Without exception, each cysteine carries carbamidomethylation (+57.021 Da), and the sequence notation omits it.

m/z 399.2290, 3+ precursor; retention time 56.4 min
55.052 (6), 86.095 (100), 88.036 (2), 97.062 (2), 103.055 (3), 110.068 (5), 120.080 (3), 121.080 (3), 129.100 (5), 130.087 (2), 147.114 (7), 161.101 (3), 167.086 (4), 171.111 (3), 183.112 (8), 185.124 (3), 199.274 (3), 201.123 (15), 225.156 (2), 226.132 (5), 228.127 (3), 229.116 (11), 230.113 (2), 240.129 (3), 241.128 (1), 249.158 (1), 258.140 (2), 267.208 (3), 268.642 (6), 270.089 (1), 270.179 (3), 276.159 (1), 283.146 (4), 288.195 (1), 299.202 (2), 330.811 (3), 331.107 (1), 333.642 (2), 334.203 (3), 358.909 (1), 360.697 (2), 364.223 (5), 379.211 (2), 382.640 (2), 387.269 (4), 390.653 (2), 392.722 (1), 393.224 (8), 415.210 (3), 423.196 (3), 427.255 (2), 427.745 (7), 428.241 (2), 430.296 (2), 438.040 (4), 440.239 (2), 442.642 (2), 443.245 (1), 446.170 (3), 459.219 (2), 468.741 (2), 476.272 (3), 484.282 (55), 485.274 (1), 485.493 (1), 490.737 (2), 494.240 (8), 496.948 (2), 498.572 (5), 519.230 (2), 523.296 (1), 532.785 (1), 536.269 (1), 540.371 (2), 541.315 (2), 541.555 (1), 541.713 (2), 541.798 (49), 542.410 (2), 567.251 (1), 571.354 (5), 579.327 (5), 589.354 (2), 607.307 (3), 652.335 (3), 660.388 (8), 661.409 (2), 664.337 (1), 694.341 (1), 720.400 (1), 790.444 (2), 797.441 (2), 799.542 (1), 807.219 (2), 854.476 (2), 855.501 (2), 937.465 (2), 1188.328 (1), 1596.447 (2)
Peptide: LDLGHALSLEK
Probability: 0.99
Modified residues: none; Error: +3.6 ppm; Measured neutral mass: 1194.665 Da
Interpreted peaks:
* 147.11 = y1
* 276.16 = y2
* 476.27 = y4
* 589.35 = y5
* 660.39 = y6
* 797.44 = y7
* 854.48 = y8
* 427.75 = y8++
* 484.28 = y9++
* 541.80 = y10++
* 229.12 = b2
* 268.64 = b5++
* 720.40 = b7
* 130.09 = y1-NH3
* 258.14 = y2-H2O
* 571.35 = y5-H2O
* 532.79 = y10-H2O++
* 201.12 = a2
* 393.22 = precursor-H2O+++
* 171.11 = int LG
* 379.21 = int LGHA
* 423.20 = int DLGH
* 86.10 = imm. L/I
* 110.07 = imm. H

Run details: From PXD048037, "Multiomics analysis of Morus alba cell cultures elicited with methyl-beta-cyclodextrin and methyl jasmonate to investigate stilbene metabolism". organism=Morus alba. Recorded for this sample: material: suspension culture cells; extract: total protein, phenol extraction, tryptic digest; time: 24 h. Proteins were subjected to digestion with trypsin. Precursors were fragmented using CID; instrument: 6550 iFunnel Q-TOF LC/MS.